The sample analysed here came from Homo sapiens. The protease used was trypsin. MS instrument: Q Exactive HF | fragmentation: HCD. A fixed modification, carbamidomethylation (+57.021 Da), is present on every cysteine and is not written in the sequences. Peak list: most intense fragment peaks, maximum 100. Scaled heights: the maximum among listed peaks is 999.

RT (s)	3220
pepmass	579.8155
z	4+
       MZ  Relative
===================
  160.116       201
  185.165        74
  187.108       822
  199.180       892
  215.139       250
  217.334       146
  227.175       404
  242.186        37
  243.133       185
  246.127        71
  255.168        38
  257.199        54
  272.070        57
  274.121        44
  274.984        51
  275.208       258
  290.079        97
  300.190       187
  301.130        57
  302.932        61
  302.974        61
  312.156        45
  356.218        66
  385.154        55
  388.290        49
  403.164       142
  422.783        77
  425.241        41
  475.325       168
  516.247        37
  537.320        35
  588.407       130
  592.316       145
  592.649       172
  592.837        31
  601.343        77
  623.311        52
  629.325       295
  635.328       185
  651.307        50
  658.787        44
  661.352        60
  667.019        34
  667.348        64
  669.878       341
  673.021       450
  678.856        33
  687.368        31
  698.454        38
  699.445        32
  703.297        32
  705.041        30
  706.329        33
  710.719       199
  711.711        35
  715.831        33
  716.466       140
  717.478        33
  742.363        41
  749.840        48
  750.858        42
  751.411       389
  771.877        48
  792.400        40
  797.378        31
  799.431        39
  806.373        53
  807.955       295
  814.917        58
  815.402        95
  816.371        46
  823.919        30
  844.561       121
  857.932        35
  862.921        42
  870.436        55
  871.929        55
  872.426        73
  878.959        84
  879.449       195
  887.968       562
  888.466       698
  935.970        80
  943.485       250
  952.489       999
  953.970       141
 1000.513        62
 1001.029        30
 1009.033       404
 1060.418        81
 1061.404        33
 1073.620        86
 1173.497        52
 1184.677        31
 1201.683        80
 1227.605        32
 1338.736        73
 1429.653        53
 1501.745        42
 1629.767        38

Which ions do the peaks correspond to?
275.21 = y(2)+ +KK, 388.29 = y(3)+ +I, 475.33 = y(4)+ +S, 588.41 = y(5)+ +I, 716.47 = y(6)+ +Q, 844.56 = y(7)+ +K, 422.78 = y(7)++, 1073.62 = y(9)+ +ND, 537.32 = y(9)++, 1201.68 = y(10)+ +Q, 601.34 = y(10)++, 1338.74 = y(11)+ +H, 669.88 = y(11)++, 751.41 = y(12)++ +Y, 807.96 = y(13)++ +L, 887.97 = y(14)++ +C, 592.32 = y(14)+++, 952.49 = y(15)++ +E, 635.33 = y(15)+++, 1009.03 = y(16)++ +L, 673.02 = y(16)+++, 710.72 = y(17)+++ +I, 187.11 = b(2)+ +SV, 300.19 = b(3)+ +I, 257.20 = y(2)-H2O+, 698.45 = y(6)-H2O+, 699.45 = y(6)-NH3+, 1184.68 = y(10)-NH3+, 592.84 = y(10)-NH3++, 799.43 = y(13)-NH3++, 878.96 = y(14)-H2O++, 879.45 = y(14)-NH3++, 943.49 = y(15)-H2O++, 1000.51 = y(16)-NH3++, 199.18 = int. IL-CO, 215.14 = int. LE-CO, 227.18 = int. IL, 242.19 = int. IK, 243.13 = int. LE, 246.13 = int. CL-CO, 272.07 = int. EC-H2O, 274.12 = int. CL, 290.08 = int. EC, 301.13 = int. YH, 356.22 = int. ILE, 385.15 = int. LEC-H2O, 403.16 = int. LEC, 516.25 = int. ILEC, 592.65 = y(14)+++ 13C, 888.47 = y(14)++ 13C

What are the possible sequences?
  SVILECLYHQNDKQISIKK [almost certain, 99%]

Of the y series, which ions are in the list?
y2, y3, y4, y5, y6, y7, y9, y10, y11, y12, y13, y14, y15, y16 and y17.

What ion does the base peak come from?
You are looking at y(15)++ at m/z 952.489, which corresponds to the last 15 residues (ECLYHQNDKQISIKK), charge 2+.